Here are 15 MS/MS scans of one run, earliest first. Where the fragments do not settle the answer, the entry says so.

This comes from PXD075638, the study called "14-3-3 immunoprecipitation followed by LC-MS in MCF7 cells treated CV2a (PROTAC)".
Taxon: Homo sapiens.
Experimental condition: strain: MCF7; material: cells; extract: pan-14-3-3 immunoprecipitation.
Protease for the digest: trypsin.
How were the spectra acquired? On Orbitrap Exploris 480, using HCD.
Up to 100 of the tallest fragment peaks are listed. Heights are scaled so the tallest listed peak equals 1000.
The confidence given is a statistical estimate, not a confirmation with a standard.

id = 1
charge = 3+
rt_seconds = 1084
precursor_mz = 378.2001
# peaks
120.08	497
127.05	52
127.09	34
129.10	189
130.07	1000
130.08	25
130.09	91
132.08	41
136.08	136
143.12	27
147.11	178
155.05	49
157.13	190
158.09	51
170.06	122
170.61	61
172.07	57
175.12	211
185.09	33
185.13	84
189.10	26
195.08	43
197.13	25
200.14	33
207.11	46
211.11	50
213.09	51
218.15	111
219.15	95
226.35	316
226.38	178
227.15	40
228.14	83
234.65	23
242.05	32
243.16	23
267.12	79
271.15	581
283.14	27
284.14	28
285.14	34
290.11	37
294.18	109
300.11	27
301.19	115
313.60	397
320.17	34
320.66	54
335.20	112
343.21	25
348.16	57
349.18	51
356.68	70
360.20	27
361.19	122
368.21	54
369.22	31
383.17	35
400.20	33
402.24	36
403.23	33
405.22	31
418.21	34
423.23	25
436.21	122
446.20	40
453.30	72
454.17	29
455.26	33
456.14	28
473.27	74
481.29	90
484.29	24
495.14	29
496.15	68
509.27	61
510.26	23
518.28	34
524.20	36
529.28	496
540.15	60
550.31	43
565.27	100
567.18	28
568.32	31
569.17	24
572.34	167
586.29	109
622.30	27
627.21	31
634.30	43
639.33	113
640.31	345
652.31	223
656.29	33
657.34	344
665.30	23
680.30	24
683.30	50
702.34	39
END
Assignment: RGGPISFS(-h2o)SSR (65%); or RGGPIS(-h2o)FSSSR (10%)
Positional isomers that this scan does not fully resolve.
Labelled peaks for the leading candidate: 175.12 (y1), 349.18 (y3), 418.21 (y4), 565.27 (y5), 283.14 (y5^2), 652.31 (y6), 271.15 (b3), 368.21 (b4), 481.29 (b5), 568.32 (b6), 158.09 (y1-17), 400.20 (y4-18), 634.30 (y6-18), 550.31 (b6-18), 243.16 (a3), 453.30 (a5), 120.08 (imm. F)

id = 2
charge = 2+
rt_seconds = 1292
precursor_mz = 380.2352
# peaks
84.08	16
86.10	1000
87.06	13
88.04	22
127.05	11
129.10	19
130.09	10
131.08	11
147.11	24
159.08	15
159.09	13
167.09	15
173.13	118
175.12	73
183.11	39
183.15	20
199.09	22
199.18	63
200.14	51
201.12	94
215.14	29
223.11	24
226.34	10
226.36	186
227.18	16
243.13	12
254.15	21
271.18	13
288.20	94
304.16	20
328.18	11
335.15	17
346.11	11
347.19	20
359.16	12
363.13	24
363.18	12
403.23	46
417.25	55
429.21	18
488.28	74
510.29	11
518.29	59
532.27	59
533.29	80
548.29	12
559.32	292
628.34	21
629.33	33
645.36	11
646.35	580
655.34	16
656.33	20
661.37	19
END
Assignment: AKAEAIR selected as M+1 (50%)
Labelled peaks: 175.12 (y1), 288.20 (y2), 488.28 (y4), 559.32 (y5), 200.14 (b2), 271.18 (b3), 183.11 (b2-17), 254.15 (b3-17), 84.08 (imm. K-17), 86.10 (imm. L/I)

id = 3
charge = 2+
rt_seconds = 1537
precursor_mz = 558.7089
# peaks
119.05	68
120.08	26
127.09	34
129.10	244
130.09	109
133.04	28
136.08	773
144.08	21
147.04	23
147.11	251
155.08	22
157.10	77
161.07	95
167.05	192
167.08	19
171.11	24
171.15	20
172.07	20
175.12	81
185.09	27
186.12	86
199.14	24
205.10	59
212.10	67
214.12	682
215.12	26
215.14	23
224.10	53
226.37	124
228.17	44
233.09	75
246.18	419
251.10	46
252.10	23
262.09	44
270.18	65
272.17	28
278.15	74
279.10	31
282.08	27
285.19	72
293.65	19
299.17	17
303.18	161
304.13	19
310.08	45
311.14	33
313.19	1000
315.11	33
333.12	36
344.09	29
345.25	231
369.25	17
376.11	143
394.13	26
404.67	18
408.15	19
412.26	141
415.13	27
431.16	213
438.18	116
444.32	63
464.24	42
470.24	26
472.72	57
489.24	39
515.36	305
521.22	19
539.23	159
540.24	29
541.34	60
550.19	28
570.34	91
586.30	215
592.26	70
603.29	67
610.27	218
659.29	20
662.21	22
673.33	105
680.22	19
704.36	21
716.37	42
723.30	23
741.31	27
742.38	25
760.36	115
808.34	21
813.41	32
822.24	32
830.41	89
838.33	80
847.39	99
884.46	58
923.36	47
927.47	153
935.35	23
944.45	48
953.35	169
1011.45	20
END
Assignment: YDD(-h2o)MATC(cam)MK (85%)
Labelled peaks: 147.11 (y1), 278.15 (y2), 438.18 (y3), 539.23 (y4), 610.27 (y5), 741.31 (y6), 838.33 (y7), 953.35 (y8), 279.10 (b2), 376.11 (b3), 129.10 (y1-18), 130.09 (y1-17), 521.22 (y4-18), 592.26 (y5-18), 723.30 (y6-18), 935.35 (y8-18), 251.10 (a2), 304.13 (internal MAT), 315.11 (internal ATC(cam)-18), 333.12 (internal ATC(cam)), 344.09 (internal DD(-h2o)M), 415.13 (internal DD(-h2o)MA), 133.04 (imm. C(cam)), 136.08 (imm. Y)

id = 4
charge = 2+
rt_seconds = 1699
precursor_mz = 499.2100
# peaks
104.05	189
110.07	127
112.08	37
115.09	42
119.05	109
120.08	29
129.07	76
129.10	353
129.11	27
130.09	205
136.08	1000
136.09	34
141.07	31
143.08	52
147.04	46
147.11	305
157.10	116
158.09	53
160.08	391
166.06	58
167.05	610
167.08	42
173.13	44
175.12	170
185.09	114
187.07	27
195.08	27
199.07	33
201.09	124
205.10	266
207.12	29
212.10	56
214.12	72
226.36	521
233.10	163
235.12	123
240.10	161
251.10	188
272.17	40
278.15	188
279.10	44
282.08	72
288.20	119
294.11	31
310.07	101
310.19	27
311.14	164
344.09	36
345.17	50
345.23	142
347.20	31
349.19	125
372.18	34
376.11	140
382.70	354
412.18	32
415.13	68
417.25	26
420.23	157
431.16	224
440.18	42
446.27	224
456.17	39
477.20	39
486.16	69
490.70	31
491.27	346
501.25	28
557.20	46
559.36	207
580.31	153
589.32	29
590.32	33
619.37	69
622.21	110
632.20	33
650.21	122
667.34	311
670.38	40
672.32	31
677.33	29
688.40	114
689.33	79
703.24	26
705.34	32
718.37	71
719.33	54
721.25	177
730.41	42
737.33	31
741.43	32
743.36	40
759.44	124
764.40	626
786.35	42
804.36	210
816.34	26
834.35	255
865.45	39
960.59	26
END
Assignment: YDD(-h2o)MAAAMK (80%); or YD(-h2o)DMAAAMK (10%)
Positional isomers that this scan does not fully resolve.
Labelled peaks for the leading candidate: 147.11 (y1), 278.15 (y2), 349.19 (y3), 420.23 (y4), 491.27 (y5), 719.33 (y7), 834.35 (y8), 279.10 (b2), 376.11 (b3), 129.10 (y1-18), 130.09 (y1-17), 816.34 (y8-18), 251.10 (a2), 490.70 (p-17^2), 214.12 (internal AAA), 344.09 (internal DD(-h2o)M), 415.13 (internal DD(-h2o)MA), 104.05 (imm. M), 136.08 (imm. Y)

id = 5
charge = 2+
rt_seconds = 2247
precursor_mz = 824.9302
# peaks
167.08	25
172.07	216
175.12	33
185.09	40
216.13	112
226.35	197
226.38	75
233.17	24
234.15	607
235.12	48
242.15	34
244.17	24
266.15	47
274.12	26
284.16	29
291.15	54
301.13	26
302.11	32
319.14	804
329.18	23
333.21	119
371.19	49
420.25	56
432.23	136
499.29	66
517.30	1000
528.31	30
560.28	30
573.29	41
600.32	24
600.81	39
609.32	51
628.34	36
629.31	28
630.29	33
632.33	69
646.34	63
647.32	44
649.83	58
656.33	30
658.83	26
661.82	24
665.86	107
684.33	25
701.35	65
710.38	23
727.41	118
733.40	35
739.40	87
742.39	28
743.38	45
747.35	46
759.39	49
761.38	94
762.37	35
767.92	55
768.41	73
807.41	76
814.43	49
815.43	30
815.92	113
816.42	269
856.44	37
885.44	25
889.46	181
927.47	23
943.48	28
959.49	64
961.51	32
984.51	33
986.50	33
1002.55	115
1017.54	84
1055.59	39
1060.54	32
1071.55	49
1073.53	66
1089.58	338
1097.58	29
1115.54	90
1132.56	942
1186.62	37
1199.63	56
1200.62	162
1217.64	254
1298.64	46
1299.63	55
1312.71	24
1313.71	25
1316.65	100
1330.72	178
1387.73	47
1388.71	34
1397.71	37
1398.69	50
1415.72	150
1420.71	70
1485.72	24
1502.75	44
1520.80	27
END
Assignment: unknown

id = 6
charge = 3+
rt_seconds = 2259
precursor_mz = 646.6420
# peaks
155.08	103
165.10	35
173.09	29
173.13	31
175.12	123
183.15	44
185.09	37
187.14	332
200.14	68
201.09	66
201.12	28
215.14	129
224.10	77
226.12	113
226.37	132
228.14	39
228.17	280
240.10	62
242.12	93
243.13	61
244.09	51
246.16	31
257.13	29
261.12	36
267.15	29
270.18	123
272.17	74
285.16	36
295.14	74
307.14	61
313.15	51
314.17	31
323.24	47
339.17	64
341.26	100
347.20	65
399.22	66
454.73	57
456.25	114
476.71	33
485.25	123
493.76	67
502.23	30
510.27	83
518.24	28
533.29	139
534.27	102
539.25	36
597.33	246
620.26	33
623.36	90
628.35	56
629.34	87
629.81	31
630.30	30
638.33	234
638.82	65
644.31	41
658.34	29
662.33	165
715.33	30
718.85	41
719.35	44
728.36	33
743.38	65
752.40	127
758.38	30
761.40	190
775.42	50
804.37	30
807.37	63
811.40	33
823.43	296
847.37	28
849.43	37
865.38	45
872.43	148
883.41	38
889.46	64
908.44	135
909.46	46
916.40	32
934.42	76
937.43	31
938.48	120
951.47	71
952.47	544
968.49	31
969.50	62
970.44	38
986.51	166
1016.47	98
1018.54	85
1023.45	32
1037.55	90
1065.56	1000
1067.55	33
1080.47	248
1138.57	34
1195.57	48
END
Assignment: GPSAGGGPGSGT(-h2o)SPQVEWTAR (55%); or GPSAGGGPGS(-h2o)GTSPQVEWTAR (25%); or GPSAGGGPGSGTS(-h2o)PQVEWTAR (5%)
Positional isomers that this scan does not fully resolve.
Labelled peaks for the leading candidate: 175.12 (y1), 246.16 (y2), 347.20 (y3), 533.29 (y4), 267.15 (y4^2), 662.33 (y5), 761.40 (y6), 889.46 (y7), 986.51 (y8), 493.76 (y8^2), 155.08 (b2), 242.12 (b3), 313.15 (b4), 865.38 (b12), 165.10 (y3-18^2), 644.31 (y5-18), 872.43 (y7-17), 968.49 (y8-18), 485.25 (y8-17^2), 1138.57 (y10-18), 718.85 (y14-18^2), 224.10 (b3-18), 295.14 (b4-18), 847.37 (b12-18), 285.16 (a4), 719.35 (y14-18^2 13C)

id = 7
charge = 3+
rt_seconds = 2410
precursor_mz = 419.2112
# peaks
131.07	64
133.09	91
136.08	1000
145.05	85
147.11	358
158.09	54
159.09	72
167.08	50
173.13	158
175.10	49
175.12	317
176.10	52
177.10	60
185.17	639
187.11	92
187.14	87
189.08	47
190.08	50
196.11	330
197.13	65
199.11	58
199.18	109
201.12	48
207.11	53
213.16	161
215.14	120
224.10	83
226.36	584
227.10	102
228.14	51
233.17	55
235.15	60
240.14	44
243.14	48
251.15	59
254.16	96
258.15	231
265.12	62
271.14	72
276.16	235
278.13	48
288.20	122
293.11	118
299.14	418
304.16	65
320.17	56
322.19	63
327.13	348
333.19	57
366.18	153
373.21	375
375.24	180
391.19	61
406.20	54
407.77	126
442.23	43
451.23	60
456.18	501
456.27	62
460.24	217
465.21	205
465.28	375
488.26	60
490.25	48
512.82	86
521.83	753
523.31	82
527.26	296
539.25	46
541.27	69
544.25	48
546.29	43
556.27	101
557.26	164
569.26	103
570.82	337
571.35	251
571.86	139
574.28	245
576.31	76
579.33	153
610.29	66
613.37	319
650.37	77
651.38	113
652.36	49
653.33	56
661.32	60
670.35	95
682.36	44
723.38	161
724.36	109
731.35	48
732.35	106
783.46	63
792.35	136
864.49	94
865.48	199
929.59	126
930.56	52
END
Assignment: YYEILNSPEK (99%)
Labelled peaks: 147.11 (y1), 276.16 (y2), 373.21 (y3), 187.11 (y3^2), 460.24 (y4), 574.28 (y5), 327.13 (b2), 456.18 (b3), 569.26 (b4), 258.15 (y2-18), 442.23 (y4-18), 556.27 (y5-18), 557.26 (y5-17), 670.35 (y6-17), 299.14 (a2), 541.27 (a4), 406.20 (internal YEI), 136.08 (imm. Y)

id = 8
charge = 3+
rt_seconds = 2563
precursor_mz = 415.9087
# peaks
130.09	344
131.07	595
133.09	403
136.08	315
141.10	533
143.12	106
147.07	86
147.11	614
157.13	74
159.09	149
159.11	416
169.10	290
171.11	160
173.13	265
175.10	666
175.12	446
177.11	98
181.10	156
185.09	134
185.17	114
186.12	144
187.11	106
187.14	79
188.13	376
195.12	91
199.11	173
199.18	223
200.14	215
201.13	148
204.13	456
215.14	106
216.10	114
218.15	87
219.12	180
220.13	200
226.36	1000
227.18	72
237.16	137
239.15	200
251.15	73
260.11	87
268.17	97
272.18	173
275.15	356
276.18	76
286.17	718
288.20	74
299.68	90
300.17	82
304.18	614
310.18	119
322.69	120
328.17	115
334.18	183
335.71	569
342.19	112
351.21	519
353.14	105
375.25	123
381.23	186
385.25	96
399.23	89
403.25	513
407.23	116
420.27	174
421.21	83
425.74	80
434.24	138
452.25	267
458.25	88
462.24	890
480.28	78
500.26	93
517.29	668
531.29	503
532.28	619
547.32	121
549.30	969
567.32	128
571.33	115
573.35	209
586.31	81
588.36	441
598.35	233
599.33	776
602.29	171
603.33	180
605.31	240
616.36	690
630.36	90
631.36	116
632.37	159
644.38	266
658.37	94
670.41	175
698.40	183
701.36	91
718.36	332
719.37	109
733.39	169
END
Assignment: no confident match

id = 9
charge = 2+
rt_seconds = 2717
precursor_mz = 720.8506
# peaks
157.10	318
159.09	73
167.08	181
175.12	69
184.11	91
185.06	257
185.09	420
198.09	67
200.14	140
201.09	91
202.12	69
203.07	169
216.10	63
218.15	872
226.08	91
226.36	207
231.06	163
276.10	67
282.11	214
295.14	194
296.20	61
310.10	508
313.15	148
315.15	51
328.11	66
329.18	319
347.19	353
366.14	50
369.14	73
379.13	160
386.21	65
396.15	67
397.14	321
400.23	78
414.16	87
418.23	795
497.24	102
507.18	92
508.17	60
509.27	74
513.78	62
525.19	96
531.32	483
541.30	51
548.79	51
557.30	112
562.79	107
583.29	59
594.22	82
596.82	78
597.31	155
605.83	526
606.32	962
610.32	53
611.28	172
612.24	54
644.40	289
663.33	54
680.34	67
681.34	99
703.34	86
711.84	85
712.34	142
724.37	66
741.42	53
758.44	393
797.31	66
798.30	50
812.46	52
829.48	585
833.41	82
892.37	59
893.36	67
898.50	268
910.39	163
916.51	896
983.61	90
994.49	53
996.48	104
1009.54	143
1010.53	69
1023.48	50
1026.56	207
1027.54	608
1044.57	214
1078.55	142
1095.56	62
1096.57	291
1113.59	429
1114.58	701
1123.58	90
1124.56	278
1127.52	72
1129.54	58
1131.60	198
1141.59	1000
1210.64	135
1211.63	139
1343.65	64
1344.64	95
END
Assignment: DDPS(-h2o)QSANLLAEAK (90%)
Labelled peaks: 218.15 (y2), 347.19 (y3), 418.23 (y4), 531.32 (y5), 644.40 (y6), 758.44 (y7), 829.48 (y8), 916.51 (y9), 1044.57 (y10), 1113.59 (y11), 557.30 (y11^2), 1210.64 (y12), 605.83 (y12^2), 231.06 (b2), 328.11 (b3), 397.14 (b4), 525.19 (b5), 797.31 (b8), 910.39 (b9), 1023.48 (b10), 200.14 (y2-18), 329.18 (y3-18), 741.42 (y7-17), 812.46 (y8-17), 898.50 (y9-18), 1026.56 (y10-18), 1027.54 (y10-17), 513.78 (y10-18^2), 1096.57 (y11-17), 548.79 (y11-17^2), 596.82 (y12-18^2), 597.31 (y12-17^2), 310.10 (b3-18), 379.13 (b4-18), 507.18 (b5-18), 508.17 (b5-17), 594.22 (b6-18), 892.37 (b9-18), 893.36 (b9-17), 203.07 (a2), 369.14 (a4), 711.84 (p-18^2), 712.34 (p-17^2), 167.08 (internal PS(-h2o)), 198.09 (internal S(-h2o)Q), 201.09 (internal AE), 216.10 (internal QS), 282.11 (internal DPS(-h2o)), 295.14 (internal PS(-h2o)Q), 386.21 (internal SANL)

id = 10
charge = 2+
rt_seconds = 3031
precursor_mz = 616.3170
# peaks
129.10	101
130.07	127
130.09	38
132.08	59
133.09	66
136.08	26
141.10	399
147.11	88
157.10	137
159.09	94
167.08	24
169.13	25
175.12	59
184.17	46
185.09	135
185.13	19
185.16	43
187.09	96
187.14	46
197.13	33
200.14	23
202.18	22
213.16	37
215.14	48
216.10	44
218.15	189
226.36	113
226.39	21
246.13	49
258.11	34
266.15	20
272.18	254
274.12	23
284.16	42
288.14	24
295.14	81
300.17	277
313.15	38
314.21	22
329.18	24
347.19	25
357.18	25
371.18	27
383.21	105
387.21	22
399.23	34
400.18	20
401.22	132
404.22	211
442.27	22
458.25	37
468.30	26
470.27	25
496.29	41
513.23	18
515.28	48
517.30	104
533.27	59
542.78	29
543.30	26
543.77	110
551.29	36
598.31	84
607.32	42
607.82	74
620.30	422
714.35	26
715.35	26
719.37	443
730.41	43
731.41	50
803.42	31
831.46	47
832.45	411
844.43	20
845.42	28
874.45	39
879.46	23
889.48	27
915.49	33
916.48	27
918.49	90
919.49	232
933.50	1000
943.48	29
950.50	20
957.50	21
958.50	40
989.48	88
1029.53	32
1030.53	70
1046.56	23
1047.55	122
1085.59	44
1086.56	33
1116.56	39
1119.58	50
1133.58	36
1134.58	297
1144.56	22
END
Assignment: unknown

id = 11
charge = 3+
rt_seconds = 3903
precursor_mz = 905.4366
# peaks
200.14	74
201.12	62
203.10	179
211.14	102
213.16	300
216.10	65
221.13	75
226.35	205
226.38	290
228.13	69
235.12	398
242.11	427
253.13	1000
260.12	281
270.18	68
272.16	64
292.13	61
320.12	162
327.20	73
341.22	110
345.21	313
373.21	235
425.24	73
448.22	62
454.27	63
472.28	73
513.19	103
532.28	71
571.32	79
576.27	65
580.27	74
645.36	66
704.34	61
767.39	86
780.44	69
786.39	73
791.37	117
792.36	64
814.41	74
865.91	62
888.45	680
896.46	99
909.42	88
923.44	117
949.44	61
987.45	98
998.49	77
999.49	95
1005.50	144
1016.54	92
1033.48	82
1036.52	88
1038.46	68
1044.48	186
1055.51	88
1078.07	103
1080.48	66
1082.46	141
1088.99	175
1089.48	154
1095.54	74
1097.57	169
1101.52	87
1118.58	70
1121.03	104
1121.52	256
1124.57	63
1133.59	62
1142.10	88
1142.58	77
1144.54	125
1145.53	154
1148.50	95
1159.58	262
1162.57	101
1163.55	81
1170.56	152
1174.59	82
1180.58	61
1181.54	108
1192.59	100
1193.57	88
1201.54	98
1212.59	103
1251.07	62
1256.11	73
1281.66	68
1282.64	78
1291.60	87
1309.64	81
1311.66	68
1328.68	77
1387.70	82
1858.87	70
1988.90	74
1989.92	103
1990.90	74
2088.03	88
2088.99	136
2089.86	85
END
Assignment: VLVNSLNC(cam)DQSTTYLTHC(cam)FATLR selected as M+1 (65%); or VLVN(deam)SLNC(cam)DQSTTYLTHC(cam)FATLR (20%)
A deamidated peptide is hard to tell from a heavier isotope of the unmodified one.
Labelled peaks for the leading candidate: 767.39 (y6), 1005.50 (y8), 1118.58 (y9), 1281.66 (y10), 987.45 (y16^2), 1044.48 (y17^2), 1144.54 (y19^2), 1201.54 (y20^2), 1251.07 (y21^2), 213.16 (b2), 2088.99 (b18-18)

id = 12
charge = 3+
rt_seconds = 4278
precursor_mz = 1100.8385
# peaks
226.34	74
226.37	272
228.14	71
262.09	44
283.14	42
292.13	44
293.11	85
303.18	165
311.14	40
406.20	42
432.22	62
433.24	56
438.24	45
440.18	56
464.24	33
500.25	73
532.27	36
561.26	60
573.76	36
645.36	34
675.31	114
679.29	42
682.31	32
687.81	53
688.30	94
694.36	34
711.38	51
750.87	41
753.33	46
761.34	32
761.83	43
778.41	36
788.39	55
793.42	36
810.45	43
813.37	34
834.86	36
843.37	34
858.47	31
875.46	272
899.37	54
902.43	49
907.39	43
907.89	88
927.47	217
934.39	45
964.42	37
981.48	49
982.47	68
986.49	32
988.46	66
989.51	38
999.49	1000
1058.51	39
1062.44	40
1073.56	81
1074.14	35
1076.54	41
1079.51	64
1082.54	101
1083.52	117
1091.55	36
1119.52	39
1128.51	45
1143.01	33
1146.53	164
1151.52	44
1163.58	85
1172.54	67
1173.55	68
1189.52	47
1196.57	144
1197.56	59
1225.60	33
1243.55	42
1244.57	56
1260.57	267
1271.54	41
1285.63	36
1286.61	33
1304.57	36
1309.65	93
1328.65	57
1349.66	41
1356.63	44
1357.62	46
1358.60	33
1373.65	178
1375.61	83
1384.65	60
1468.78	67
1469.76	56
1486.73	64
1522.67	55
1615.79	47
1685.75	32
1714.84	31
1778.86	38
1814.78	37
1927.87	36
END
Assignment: ADNN(deam)FNKEQQNAFYEILNM(ox)PNLNEEQR (35%); or ADNNFN(deam)KEQQNAFYEILNM(ox)PNLNEEQR (30%); or ADN(deam)NFNKEQQNAFYEILNM(ox)PNLNEEQR (30%)
Positional isomers that this scan does not fully resolve.
Labelled peaks for the leading candidate: 303.18 (y2), 432.22 (y3), 561.26 (y4), 675.31 (y5), 788.39 (y6), 902.43 (y7), 999.49 (y8), 500.25 (y8^2), 1146.53 (y9), 573.76 (y9^2), 1260.57 (y10), 1373.65 (y11), 1486.73 (y12), 1615.79 (y13), 1778.86 (y14), 934.39 (b8), 1062.44 (b9), 1304.57 (b11), 1375.61 (b12), 688.30 (b12^2), 1522.67 (b13), 761.83 (b13^2), 1685.75 (b14), 843.37 (b14^2), 1814.78 (b15), 907.89 (b15^2), 1927.87 (b16), 964.42 (b16^2), 1151.52 (b19^2), 981.48 (y8-18), 982.47 (y8-17), 1128.51 (y9-18), 1196.57 (y10-64), 1243.55 (y10-17), 1356.63 (y11-17), 1714.84 (y14-64), 679.29 (b12-18^2), 753.33 (b13-17^2), 834.86 (b14-17^2), 899.37 (b15-17^2), 1143.01 (b19-17^2), 1079.51 (p-64^3), 228.14 (internal LN), 262.09 (internal NM(ox)), 283.14 (internal FY-28), 293.11 (internal YE), 311.14 (internal FY), 406.20 (internal YEI), 440.18 (internal FYE), 1357.62 (y11-17 13C)

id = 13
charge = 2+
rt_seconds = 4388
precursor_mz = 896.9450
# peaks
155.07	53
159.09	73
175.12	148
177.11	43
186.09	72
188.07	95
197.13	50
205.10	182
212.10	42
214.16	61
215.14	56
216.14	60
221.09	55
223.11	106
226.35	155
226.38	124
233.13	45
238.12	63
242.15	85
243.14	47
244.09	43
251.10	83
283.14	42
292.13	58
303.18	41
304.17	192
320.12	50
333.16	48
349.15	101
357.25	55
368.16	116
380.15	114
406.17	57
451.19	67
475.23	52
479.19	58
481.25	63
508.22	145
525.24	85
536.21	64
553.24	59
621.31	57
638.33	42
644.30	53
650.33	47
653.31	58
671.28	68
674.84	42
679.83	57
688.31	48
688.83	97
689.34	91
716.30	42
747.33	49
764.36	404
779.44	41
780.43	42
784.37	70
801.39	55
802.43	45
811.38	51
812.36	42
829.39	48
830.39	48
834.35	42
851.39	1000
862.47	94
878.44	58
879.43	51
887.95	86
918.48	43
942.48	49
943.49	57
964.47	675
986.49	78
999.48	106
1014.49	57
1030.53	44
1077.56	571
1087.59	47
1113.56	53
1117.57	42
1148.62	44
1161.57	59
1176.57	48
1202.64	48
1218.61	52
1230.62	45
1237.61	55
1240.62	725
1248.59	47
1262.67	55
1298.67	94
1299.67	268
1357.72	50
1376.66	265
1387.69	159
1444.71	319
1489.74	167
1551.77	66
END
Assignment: SKPYPGAELSSMGAIVW (90%)
Labelled peaks: 205.10 (y1), 304.17 (y2), 216.14 (b2), 830.39 (b8), 943.49 (b9), 1030.53 (b10), 1117.57 (b11), 1248.59 (b12), 653.31 (b13^2), 1376.66 (b14), 688.83 (b14^2), 1489.74 (b15), 644.30 (b13-18^2), 679.83 (b14-18^2), 887.95 (p-18^2), 159.09 (imm. W)

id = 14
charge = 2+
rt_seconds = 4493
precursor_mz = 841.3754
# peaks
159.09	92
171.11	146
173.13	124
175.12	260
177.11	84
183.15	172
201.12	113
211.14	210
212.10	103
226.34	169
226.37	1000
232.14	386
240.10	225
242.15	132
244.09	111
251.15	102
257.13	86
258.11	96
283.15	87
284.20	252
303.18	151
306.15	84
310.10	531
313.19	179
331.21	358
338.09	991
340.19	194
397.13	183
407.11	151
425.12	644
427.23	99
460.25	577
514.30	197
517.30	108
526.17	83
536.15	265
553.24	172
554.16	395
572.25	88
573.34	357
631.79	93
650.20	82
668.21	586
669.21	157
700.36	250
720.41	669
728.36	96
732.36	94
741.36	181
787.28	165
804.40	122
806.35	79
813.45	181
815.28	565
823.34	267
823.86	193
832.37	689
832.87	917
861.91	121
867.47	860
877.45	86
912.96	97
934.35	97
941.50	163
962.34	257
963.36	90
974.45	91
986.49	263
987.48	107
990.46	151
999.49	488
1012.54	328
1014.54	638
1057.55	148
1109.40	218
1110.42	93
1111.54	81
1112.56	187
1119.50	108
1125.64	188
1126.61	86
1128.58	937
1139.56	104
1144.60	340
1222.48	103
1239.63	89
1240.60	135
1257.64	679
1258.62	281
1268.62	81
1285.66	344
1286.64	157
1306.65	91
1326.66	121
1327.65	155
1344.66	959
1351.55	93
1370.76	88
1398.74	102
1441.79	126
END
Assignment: C(pyrocam)GHSENFFFIEVGR (75%)
Labelled peaks: 175.12 (y1), 232.14 (y2), 331.21 (y3), 460.25 (y4), 573.34 (y5), 720.41 (y6), 867.47 (y7), 1014.54 (y8), 1128.58 (y9), 1257.64 (y10), 1344.66 (y11), 741.36 (y12^2), 338.09 (b3), 425.12 (b4), 554.16 (b5), 668.21 (b6), 815.28 (b7), 962.34 (b8), 1109.40 (b9), 1351.55 (b11), 1111.54 (y9-17), 1239.63 (y10-18), 1240.60 (y10-17), 1326.66 (y11-18), 1327.65 (y11-17), 732.36 (y12-18^2), 407.11 (b4-18), 536.15 (b5-18), 650.20 (b6-18), 310.10 (a3), 397.13 (a4), 526.17 (a5), 934.35 (a8), 832.37 (p-18^2), 832.87 (p-17^2), 244.09 (internal EN)

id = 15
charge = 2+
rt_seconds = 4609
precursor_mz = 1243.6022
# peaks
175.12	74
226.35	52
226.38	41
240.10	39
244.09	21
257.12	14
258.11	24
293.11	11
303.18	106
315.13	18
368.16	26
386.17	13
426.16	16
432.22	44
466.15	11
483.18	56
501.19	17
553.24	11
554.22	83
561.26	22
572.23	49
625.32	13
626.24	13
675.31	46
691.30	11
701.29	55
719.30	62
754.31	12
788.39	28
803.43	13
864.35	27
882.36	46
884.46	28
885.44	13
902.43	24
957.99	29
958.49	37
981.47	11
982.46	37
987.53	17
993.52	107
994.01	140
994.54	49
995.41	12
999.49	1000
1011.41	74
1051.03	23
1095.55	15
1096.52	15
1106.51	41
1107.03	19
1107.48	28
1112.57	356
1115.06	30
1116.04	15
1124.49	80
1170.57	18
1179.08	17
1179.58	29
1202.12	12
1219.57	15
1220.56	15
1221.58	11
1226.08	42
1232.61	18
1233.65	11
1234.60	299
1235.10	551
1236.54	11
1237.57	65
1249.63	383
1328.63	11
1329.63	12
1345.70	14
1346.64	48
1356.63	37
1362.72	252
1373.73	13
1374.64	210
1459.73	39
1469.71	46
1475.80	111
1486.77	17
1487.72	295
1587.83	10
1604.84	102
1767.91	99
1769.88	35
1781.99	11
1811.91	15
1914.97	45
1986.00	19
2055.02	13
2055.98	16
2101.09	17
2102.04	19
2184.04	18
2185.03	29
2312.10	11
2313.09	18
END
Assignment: EQQN(deam)AFYEILHLPNLNEEQR (99%)
Labelled peaks: 175.12 (y1), 303.18 (y2), 432.22 (y3), 561.26 (y4), 675.31 (y5), 788.39 (y6), 902.43 (y7), 999.49 (y8), 1112.57 (y9), 1249.63 (y10), 625.32 (y10^2), 1362.72 (y11), 1475.80 (y12), 1604.84 (y13), 1767.91 (y14), 884.46 (y14^2), 1914.97 (y15), 957.99 (y15^2), 1986.00 (y16), 1051.03 (y17^2), 1115.06 (y18^2), 1179.08 (y19^2), 258.11 (b2), 386.17 (b3), 501.19 (b4), 572.23 (b5), 719.30 (b6), 882.36 (b7), 1011.41 (b8), 1124.49 (b9), 1237.57 (b10), 1374.64 (b11), 1487.72 (b12), 1811.91 (b15), 2184.04 (b18), 2312.10 (b19), 981.47 (y8-18), 982.46 (y8-17), 1095.55 (y9-17), 1232.61 (y10-17), 1345.70 (y11-17), 1587.83 (y13-17), 1170.57 (y19-17^2), 240.10 (b2-18), 368.16 (b3-18), 483.18 (b4-18), 554.22 (b5-18), 701.29 (b6-18), 864.35 (b7-18), 1219.57 (b10-18), 1220.56 (b10-17), 1356.63 (b11-18), 1469.71 (b12-18), 1346.64 (a11), 1459.73 (a12), 1234.60 (p-18^2), 1235.10 (p-17^2), 244.09 (internal QN(deam)), 257.12 (internal QQ), 293.11 (internal YE), 315.13 (internal QN(deam)A), 958.49 (y15^2 13C), 1179.58 (y19^2 13C), 2185.03 (b18 13C), 2313.09 (b19 13C)